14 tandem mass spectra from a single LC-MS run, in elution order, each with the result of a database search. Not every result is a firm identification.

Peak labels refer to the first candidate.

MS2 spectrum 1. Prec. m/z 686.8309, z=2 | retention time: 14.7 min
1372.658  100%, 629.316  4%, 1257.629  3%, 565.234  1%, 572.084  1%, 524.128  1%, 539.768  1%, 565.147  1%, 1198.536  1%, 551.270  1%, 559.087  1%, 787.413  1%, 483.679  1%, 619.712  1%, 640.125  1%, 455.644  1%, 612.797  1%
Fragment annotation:
m/z 787.413: y7
m/z 551.270: y11(2+)
m/z 1257.629: y12
m/z 629.316: y12(2+)
m/z 1198.536: b12
m/z 1372.658: precursor
Interpretation: DRGAGEGQLQADR
Conf.: fairly high

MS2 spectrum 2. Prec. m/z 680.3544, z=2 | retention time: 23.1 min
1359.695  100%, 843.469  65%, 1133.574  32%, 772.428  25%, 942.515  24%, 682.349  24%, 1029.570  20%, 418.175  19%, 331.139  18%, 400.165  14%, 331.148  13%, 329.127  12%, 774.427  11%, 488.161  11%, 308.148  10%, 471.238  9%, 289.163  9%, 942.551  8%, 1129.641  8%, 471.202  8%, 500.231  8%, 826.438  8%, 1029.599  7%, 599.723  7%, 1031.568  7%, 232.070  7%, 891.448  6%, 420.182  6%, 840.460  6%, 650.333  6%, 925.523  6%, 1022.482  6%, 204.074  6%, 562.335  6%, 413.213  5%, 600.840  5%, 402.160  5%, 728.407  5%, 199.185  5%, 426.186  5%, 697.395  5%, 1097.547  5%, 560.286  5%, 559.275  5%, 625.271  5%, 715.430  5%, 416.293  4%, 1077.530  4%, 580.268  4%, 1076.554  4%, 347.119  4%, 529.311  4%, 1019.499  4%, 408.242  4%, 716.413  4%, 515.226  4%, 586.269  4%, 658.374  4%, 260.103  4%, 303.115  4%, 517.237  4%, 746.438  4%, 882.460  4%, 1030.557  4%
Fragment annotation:
m/z 416.293: y3
m/z 772.428: y7
m/z 843.469: y8
m/z 942.551: y9
m/z 1029.570: y10
m/z 331.139: b3
m/z 418.175: b4
m/z 517.237: b5
m/z 697.395: y6-18
m/z 826.438: y8-17
m/z 925.523: y9-17
m/z 400.165: b4-18
m/z 1359.695: precursor
Interpretation: C(cam)AVSVAGPSDLRK
Conf.: fairly high

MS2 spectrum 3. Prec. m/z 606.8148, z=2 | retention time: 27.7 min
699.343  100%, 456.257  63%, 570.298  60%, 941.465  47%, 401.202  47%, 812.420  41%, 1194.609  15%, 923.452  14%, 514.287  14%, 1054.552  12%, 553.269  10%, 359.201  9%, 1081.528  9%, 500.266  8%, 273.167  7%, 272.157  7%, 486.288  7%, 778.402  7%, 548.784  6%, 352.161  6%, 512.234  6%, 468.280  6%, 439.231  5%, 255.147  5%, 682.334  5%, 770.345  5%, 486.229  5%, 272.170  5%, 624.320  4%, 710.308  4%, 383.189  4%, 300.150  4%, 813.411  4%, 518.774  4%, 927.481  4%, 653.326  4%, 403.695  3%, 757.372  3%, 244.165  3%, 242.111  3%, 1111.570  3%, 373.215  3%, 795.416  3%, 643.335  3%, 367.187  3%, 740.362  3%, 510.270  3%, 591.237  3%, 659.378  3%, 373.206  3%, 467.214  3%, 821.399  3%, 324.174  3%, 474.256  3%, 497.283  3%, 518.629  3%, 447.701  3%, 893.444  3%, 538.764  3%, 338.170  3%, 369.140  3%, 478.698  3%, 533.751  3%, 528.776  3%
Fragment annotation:
m/z 272.170: y2
m/z 359.201: y3
m/z 456.257: y4
m/z 570.298: y5
m/z 699.343: y6
m/z 812.420: y7
m/z 1054.552: y9
m/z 1111.570: y10
m/z 272.157: b3
m/z 401.202: b4
m/z 514.287: b5
m/z 643.335: b6
m/z 757.372: b7
m/z 941.465: b9
m/z 255.147: y2-17
m/z 439.231: y4-17
m/z 553.269: y5-17
m/z 518.774: y9-18(2+)
m/z 383.189: b4-18
m/z 923.452: b9-18
m/z 244.165: a3
m/z 373.206: a4
m/z 486.288: a5
Interpretation: TGLEIENPSPR
Conf.: high

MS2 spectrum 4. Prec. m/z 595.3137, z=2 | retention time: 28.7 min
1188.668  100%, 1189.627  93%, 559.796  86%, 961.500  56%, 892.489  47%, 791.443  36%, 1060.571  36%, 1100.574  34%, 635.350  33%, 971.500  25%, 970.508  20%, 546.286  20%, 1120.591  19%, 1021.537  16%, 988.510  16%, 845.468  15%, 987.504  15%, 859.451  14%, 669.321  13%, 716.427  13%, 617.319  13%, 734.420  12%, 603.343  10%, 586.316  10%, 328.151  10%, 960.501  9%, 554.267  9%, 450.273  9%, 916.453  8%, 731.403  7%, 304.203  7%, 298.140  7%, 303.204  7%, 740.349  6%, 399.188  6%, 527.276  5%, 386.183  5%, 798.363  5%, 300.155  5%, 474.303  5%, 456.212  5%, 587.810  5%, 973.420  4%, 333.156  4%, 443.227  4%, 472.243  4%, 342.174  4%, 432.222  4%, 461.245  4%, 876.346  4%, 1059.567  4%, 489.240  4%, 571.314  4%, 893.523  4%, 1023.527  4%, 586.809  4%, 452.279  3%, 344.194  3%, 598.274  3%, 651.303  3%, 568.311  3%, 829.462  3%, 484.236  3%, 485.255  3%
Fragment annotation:
m/z 303.204: y3
m/z 450.273: y4
m/z 635.350: y6
m/z 734.420: y7
m/z 791.443: y8
m/z 892.489: y9
m/z 1021.537: y10
m/z 559.796: y11(2+)
m/z 298.140: b3
m/z 399.188: b4
m/z 456.212: b5
m/z 669.321: b7
m/z 740.349: b8
m/z 1100.574: y11-18
m/z 651.303: b7-18
m/z 586.316: precursor-18(2+)
m/z 586.809: precursor-17(2+)
m/z 1189.627: precursor
m/z 328.151: PET internal
m/z 333.156: NAF internal
m/z 432.222: VNAF internal
Interpretation: APETGVNAFVGK
Conf.: high
Another precursor seems to contribute: KVDELELSVR/2 at m/z 594.33, with b4 472.243, y4 474.303, y5 603.343, y6 716.427, y8 960.501, y9 1059.567

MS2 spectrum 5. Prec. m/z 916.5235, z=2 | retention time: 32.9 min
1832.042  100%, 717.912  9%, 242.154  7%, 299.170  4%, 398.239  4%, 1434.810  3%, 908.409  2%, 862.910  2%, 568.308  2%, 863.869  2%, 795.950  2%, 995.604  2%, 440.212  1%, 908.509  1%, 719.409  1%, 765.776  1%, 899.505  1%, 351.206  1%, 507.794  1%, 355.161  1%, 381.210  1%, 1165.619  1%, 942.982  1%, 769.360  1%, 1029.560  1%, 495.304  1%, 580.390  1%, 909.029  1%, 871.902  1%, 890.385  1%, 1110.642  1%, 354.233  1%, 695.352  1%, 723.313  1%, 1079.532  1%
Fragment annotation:
m/z 995.604: y8
m/z 1110.642: y9
m/z 1434.810: y12
m/z 717.912: y12(2+)
m/z 795.950: y14(2+)
m/z 242.154: b2
m/z 299.170: b3
m/z 398.239: b4
m/z 381.210: b4-17
m/z 1832.042: precursor
Interpretation: LQGVPINDKHIETIVR
Conf.: fairly high

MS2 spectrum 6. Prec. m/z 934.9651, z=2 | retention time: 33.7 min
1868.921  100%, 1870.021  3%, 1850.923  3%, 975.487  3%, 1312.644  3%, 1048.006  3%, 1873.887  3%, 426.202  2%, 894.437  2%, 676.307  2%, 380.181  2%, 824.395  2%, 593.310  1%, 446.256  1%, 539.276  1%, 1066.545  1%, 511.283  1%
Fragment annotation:
m/z 446.256: y4
m/z 676.307: y6
m/z 975.487: y9
m/z 539.276: b6-18
Interpretation: AGVDTIEHASLVDDEGIK
Conf.: low

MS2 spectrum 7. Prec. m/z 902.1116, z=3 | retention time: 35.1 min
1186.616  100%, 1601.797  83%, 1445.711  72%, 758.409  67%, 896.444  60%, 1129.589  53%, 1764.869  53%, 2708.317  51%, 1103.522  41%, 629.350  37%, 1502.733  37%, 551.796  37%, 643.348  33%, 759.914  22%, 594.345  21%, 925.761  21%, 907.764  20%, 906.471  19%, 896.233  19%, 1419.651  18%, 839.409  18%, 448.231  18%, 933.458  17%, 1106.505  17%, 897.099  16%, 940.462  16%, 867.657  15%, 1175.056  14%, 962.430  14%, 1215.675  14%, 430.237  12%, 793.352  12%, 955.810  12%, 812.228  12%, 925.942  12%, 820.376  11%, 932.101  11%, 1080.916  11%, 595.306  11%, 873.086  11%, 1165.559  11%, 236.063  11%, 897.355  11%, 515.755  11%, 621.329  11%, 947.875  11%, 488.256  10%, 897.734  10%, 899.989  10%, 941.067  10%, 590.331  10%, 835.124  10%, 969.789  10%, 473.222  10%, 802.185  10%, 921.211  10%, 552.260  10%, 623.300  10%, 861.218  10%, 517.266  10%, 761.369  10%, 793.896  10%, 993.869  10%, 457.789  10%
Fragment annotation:
m/z 839.409: y7
m/z 940.462: y8
m/z 1103.522: y9
m/z 552.260: y9(2+)
m/z 1419.651: y12
m/z 594.345: b5
m/z 430.237: b7(2+)
m/z 1129.589: b10
m/z 1186.616: b11
m/z 643.348: b12(2+)
m/z 1445.711: b13
m/z 1502.733: b14
m/z 1601.797: b15
m/z 1764.869: b16
m/z 933.458: b17(2+)
m/z 1165.559: y21-17(2+)
m/z 896.444: precursor-17(3+)
Interpretation: IMLHVHQNGVGVC(cam)GVYTYEVAETK
Conf.: fairly high

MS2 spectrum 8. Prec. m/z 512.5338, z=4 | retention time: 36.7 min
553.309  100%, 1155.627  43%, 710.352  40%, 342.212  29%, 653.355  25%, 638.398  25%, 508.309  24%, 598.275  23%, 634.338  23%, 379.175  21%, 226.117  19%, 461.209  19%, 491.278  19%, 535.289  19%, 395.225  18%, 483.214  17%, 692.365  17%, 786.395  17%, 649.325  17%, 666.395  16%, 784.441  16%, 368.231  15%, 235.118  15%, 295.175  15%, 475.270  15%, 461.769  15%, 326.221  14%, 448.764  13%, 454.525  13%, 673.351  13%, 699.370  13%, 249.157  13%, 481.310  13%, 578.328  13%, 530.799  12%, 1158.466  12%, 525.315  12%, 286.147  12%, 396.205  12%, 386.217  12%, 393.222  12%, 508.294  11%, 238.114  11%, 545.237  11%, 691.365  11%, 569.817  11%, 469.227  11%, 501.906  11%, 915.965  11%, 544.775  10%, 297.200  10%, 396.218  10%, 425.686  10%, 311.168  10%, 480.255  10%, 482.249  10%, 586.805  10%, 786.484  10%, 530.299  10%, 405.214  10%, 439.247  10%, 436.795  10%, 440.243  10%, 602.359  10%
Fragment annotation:
m/z 395.225: y3
m/z 508.309: y4
m/z 1155.627: y9
m/z 691.365: y11(2+)
m/z 342.212: b4
m/z 553.309: b7
m/z 666.395: b8
m/z 634.338: b18(3+)
m/z 491.278: y4-17
m/z 653.355: y5-18
m/z 915.965: y17-17(2+)
m/z 535.289: b7-18
m/z 525.315: a7
m/z 638.398: a8
m/z 226.117: APG internal
m/z 311.168: AAAP internal
m/z 598.275: PEPHH internal
Interpretation: KAAAPGGLPEPHHLYITFK
Conf.: fairly high

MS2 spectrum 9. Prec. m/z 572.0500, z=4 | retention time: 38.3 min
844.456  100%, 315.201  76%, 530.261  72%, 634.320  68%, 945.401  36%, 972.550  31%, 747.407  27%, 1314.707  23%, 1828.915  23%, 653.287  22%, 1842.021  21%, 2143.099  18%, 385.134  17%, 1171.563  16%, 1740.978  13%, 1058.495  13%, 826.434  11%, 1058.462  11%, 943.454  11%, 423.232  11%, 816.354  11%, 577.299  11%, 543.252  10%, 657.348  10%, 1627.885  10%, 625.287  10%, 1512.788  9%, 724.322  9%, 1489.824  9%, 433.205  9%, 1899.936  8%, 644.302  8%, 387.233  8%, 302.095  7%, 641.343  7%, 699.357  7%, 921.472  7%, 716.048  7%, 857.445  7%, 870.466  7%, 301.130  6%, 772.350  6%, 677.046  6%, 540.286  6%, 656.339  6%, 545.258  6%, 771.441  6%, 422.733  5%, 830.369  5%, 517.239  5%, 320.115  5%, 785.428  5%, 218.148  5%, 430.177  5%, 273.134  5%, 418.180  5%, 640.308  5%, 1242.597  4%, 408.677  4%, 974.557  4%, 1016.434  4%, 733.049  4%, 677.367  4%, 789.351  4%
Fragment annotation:
m/z 218.148: y2
m/z 315.201: y3
m/z 577.299: y5
m/z 634.320: y6
m/z 747.407: y7
m/z 844.456: y8
m/z 422.733: y8(2+)
m/z 972.550: y9
m/z 1627.885: y14
m/z 1740.978: y15
m/z 1842.021: y16
m/z 2143.099: y19
m/z 826.434: b15(2+)
m/z 273.134: HY-28 internal
m/z 301.130: HY internal
m/z 433.205: IGFD internal
m/z 530.261: PIGFD internal
Interpretation: AADGETLHYEILKPIGFDPAK
Conf.: high

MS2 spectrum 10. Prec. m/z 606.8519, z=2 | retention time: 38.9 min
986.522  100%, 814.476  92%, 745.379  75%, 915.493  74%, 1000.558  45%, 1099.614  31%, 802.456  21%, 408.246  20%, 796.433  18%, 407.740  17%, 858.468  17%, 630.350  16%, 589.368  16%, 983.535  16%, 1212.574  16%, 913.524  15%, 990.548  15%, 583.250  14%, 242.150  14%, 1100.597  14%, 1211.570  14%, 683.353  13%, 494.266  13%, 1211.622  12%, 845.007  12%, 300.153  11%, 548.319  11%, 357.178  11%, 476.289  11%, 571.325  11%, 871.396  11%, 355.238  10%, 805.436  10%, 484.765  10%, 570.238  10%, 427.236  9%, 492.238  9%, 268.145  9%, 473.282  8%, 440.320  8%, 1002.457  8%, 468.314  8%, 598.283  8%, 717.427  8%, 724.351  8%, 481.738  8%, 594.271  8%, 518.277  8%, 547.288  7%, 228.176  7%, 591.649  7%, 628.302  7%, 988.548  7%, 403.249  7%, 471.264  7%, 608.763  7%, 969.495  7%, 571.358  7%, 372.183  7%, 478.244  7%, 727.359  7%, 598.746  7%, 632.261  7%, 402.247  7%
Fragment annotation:
m/z 402.247: y3
m/z 630.350: y5
m/z 745.379: y6
m/z 858.468: y7
m/z 915.493: y8
m/z 986.522: y9
m/z 1099.614: y10
m/z 355.238: b4
m/z 468.314: b5
m/z 969.495: y9-17
m/z 484.765: y9-18(2+)
m/z 440.320: a5
m/z 242.150: LAG internal
m/z 357.178: AGLD internal
Interpretation: LLAGLDLDVQR
Conf.: high

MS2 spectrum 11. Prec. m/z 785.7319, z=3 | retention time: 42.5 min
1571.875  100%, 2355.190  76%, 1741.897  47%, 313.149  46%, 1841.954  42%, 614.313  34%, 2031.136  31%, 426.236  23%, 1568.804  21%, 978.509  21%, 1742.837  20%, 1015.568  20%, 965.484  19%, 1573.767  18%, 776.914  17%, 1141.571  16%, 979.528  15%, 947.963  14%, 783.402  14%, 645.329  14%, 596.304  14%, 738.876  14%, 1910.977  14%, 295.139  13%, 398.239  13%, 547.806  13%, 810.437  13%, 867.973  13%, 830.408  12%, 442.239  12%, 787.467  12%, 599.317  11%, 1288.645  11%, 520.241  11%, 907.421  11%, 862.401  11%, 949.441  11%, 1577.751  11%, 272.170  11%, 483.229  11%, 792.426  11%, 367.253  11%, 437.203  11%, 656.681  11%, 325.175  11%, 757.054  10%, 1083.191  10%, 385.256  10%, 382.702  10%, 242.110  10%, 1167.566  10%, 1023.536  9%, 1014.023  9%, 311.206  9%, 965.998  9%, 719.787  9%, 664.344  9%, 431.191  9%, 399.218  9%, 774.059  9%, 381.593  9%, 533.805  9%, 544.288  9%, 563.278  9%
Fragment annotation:
m/z 272.170: y2
m/z 385.256: y3
m/z 978.509: y9
m/z 1141.571: y10
m/z 1288.645: y11
m/z 1741.897: y15
m/z 965.484: y17(2+)
m/z 242.110: b3
m/z 313.149: b4
m/z 426.236: b5
m/z 614.313: b7
m/z 810.437: b9
m/z 295.139: b4-18
m/z 596.304: b7-18
m/z 792.426: b9-18
m/z 398.239: a5
m/z 2355.190: precursor
Interpretation: SPGAISTPVAWFYGANDHVIPR
Conf.: fairly high

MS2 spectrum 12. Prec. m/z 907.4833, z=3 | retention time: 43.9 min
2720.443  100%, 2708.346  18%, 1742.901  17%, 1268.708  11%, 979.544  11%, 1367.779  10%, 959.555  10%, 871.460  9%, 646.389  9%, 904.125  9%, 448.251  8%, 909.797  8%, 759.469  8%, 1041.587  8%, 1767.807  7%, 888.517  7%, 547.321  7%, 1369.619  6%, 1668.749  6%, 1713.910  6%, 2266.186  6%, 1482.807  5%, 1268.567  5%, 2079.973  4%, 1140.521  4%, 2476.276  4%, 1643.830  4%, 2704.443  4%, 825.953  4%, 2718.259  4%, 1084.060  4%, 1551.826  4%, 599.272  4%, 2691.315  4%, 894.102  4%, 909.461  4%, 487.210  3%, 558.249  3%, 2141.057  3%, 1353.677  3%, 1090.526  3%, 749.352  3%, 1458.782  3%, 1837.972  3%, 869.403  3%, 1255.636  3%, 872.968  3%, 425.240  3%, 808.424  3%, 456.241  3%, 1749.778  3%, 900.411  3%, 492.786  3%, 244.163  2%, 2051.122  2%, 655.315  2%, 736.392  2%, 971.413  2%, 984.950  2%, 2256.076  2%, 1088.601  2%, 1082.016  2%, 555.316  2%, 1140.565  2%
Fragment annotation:
m/z 244.163: y2
m/z 456.241: y4
m/z 555.316: y5
m/z 979.544: y9
m/z 1353.677: y12
m/z 808.424: y22(3+)
m/z 492.786: b9(2+)
m/z 1041.587: b10
m/z 1268.708: b12
m/z 1367.779: b13
m/z 1482.807: b14
m/z 871.460: b16(2+)
m/z 2051.122: b19
m/z 2476.276: y23-18
m/z 2720.443: precursor
Interpretation: LIAHDLHALGINVDC(cam)VPVLDVPDPK
Conf.: fairly high

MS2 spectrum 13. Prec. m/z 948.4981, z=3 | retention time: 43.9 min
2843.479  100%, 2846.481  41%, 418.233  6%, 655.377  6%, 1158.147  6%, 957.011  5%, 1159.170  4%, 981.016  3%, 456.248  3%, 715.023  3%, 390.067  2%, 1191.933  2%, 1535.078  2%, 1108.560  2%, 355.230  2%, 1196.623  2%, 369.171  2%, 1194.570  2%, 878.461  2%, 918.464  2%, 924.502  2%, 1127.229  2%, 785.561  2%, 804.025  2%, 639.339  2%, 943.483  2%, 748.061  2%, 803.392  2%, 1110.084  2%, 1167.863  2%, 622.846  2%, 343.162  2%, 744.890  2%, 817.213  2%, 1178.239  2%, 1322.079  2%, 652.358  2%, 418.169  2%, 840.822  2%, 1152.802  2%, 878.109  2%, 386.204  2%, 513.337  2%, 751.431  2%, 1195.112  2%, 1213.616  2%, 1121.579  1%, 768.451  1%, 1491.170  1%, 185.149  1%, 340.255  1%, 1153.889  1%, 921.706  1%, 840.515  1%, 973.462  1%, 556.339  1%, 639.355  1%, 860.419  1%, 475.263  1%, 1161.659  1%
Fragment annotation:
m/z 418.233: y4
m/z 456.248: b5
m/z 652.358: b7
m/z 981.016: b19(2+)
m/z 1213.616: b24(2+)
m/z 2843.479: precursor
Interpretation: LVAGDPVSGHRPSVDVLFNSVAHAVGDK
Conf.: low

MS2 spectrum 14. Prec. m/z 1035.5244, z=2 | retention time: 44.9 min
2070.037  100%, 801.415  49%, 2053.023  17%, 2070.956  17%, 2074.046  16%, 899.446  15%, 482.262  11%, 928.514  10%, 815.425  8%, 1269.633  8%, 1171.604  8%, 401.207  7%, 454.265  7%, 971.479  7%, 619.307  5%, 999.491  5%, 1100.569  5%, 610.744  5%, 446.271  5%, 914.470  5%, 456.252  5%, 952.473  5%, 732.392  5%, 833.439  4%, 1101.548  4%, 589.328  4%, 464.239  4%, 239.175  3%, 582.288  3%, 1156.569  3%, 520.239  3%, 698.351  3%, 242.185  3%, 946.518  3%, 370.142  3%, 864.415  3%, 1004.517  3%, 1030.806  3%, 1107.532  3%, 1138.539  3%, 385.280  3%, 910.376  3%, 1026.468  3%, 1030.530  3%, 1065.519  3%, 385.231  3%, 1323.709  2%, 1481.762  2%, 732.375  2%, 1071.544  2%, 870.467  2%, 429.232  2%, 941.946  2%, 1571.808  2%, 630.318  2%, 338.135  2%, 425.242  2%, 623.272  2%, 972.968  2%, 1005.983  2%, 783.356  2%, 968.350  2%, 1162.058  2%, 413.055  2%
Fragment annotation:
m/z 446.271: y3
m/z 801.415: y6
m/z 1100.569: y9
m/z 1171.604: y10
m/z 401.207: b4
m/z 899.446: b9
m/z 1156.569: b12
m/z 1269.633: b13
m/z 242.185: y2-18
m/z 1323.709: y12-18
m/z 941.946: y17-17(2+)
m/z 482.262: b5-18
m/z 952.473: b10-18
m/z 1138.539: b12-18
m/z 2070.037: precursor
Interpretation: GLETVNDGLAADIPEEWLK
Conf.: fairly high

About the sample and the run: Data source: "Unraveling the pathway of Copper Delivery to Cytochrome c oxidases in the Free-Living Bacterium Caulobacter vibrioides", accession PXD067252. Sampled organism(s): Caulobacter vibrioides NA1000. Sample details: strain: NA1000; material: whole cells. Digestion: trypsin. Analysis was carried out on timsTOF Pro.